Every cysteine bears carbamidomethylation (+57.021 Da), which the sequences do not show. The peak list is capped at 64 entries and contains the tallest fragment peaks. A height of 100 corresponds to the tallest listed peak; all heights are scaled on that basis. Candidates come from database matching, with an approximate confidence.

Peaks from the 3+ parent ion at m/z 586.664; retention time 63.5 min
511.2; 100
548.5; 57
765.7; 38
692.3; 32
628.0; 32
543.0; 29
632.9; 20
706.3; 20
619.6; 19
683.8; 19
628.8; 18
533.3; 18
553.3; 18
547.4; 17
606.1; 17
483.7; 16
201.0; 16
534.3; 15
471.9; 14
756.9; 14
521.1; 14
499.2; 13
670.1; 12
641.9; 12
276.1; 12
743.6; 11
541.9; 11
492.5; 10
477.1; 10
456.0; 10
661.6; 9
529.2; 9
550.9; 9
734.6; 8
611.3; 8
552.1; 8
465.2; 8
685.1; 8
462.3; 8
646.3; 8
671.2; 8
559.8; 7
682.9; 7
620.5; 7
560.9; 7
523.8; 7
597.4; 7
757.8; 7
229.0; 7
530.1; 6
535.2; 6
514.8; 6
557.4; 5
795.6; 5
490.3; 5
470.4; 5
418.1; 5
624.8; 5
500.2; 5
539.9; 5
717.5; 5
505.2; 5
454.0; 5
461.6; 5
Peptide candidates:
1) DIFQAVPSQRIARRT [highly likely]
Modified residues: none
Calculated mass: 1756.9696 Da
From protein: Probable anthranilate synthase component 1 (trp3, O94582)
Protein's organism: Schizosaccharomyces pombe
Observed mass: 1756.970 Da
Marked peaks: y2 276.1, y9^2+ 543.0, y11^2+ 628.0, y12^2+ 692.3, y13^2+ 765.7, y14^3+ 548.5, b2 229.0, a2 201.0

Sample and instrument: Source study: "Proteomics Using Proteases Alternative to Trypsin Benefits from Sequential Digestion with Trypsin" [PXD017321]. Sampled organism(s): Schizosaccharomyces pombe OY26. Recorded for this sample: strain: oy26; material: whole cell lysate; extract: in-gel digest with AspN. Peptides were produced with Asp-N as the protease. Fragmentation by CID; spectra measured on LTQ Orbitrap Elite. MS2 resolution: low (0.5 m/z tolerance).